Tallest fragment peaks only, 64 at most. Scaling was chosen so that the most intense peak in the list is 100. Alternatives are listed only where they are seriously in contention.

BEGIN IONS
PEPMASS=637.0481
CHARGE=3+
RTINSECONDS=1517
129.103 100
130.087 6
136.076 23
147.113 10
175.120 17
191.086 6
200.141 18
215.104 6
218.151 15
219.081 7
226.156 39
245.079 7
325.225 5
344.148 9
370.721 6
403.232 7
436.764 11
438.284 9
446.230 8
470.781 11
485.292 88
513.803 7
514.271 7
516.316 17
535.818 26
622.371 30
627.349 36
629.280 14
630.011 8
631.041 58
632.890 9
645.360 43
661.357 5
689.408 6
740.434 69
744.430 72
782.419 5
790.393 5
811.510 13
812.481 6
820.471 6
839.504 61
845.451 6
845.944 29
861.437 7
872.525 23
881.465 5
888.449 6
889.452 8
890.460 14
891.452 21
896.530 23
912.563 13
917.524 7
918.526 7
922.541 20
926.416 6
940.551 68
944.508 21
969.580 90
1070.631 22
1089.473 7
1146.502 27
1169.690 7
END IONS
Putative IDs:
1) LRDEILVTPKVELVER 99%
PTMs: none
Molecular formula: C85H149N23O26
Intensity explained: 63%
Protein match: Phenylacetate-coenzyme A ligase (C3Y92_12505, A0A4P6HLI3)
Observed mass: 1908.122 Da
Residues whose order the peaks leave open: L1-R2, D3-I5, V14-E15
Labelled peaks: 175.120 [y1+]; 226.156 [internal PK]; 245.079 [internal DE]; 325.225 [internal PKV]; 370.721 [b6++]; 403.232 [y3+]; 436.764 [y7++]; 470.781 [b8++]; 485.292 [y8++]; 516.316 [y4+]; 535.818 [y9++]; 627.349 [b5+]; 631.041 [p-H2O+++]; 632.890 [b11++]; 645.360 [y5+]; 740.434 [b6+]; 744.430 [y6+]; 811.510 [a7+]; 820.471 [y14++]; 839.504 [b7+]; 872.525 [y7+]; 912.563 [a8+]; 922.541 [b8-H2O+]; 940.551 [b8+]; 969.580 [y8+]; 1070.631 [y9+]; 1169.690 [y10+]

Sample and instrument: Sample details: material: cells; genotype: wild type; treatment: electron donor: ethanol; dose: 20 mM; medium: sulfate basal medium with cobalt and vitamin B12; time: mid-exponential phase. Proteolytic enzyme: trypsin. Which instrument and fragmentation? Orbitrap Exploris 480 and HCD.